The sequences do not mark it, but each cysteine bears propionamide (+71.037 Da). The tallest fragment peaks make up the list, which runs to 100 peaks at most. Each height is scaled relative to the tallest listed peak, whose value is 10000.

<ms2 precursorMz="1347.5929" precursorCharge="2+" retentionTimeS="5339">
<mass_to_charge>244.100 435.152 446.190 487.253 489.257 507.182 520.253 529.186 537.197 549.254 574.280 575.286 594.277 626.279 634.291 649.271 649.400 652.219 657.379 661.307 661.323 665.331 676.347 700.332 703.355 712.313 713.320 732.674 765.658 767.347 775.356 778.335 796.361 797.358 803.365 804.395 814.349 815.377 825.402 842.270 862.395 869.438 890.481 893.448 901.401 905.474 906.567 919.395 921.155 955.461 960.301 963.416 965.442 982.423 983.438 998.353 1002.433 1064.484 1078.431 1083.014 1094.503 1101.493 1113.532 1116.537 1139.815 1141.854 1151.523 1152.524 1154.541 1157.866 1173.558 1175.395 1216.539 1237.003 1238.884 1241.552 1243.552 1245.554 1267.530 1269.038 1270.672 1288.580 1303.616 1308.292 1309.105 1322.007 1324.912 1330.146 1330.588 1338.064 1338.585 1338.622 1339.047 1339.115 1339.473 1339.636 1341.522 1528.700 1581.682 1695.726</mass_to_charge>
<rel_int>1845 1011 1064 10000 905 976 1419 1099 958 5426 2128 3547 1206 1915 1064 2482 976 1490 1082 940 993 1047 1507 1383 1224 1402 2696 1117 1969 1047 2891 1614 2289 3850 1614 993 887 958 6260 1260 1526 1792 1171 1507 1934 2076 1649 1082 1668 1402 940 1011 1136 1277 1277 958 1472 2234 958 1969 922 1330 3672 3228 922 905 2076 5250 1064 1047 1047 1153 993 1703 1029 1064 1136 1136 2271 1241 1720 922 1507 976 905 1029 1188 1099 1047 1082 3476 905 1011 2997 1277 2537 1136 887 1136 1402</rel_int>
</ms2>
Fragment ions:
- y5, 487.253
- y6, 574.280
- b5, 626.279
- y7, 661.323
- y8-H2O, 700.332
- b6, 713.320
- y9, 775.356
- b7-H2O, 796.361
- b7, 814.349
- y10, 862.395
- b8-H2O, 982.423
- y12, 1064.484
- b9, 1113.532
- y13, 1151.523
- precursor-H2O 2+, 1338.585
- precursor-NH3 2+, 1339.115
- y17, 1581.682
Rank 1: DSFIYSTWLEDSVSTTSGGSSPDAGK (confidence 90%)
Formula: C116H172N28O46
Explained intensity: 26%
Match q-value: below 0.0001
Protein match: Isoform 2 of Rap1 GTPase-activating protein 1 (RAP1GAP, P47736-2)
Position in protein: 631-656
Species: Homo sapiens
Residues whose order the peaks leave open: D1-Y5, W8-L9, E10-V13, P22-K26

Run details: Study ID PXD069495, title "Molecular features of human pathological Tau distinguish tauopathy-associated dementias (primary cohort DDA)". The sample was prepared from Homo sapiens. Sample details: material: cerebral cortex; clinical group: chronic traumatic encephalopathy; extract: sarkosyl-insoluble fraction. The peptides result from digestion with trypsin. Mass spectrometer used: timsTOF Pro.